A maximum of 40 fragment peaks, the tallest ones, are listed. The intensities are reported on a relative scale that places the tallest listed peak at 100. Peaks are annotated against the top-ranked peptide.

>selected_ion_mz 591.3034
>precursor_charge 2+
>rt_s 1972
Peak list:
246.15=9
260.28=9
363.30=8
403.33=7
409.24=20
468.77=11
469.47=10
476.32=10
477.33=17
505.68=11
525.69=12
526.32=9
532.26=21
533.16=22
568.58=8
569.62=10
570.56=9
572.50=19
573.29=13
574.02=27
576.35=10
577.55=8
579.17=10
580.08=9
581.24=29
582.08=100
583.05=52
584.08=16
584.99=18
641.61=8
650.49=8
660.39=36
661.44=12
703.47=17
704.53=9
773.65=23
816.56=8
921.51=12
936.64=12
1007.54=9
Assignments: 403.33 -> y3 +LDR, 532.26 -> y4 +E, 660.39 -> y5 +K, 773.65 -> y6 +I, 936.64 -> y7 +Y, 468.77 -> y7²⁺, 246.15 -> b2 +MN, 409.24 -> b3 +Y, 650.49 -> b5 +IK, 1007.54 -> b8 +ELD, 582.08 -> prec-H2O²⁺, 661.44 -> y5 M+1
Match: MNYIKELDR (prob. 0.99)
Formula: C51H84N14O16S
Monoisotopic mass: 1180.5910 Da
Precursor mass error: +1.0 ppm
Share of listed intensity explained: 40%
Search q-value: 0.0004
Protein: Androgen receptor (AR, P10275)
Residues: 833-841
Measured neutral mass: 1180.592 Da

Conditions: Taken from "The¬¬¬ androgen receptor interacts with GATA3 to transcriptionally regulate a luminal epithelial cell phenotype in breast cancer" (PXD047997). This sample is of Homo sapiens origin. The protease here was trypsin. How were the spectra acquired? On LTQ Orbitrap Velos, using CID. Low-resolution MS/MS; allow 0.5 m/z on fragment masses.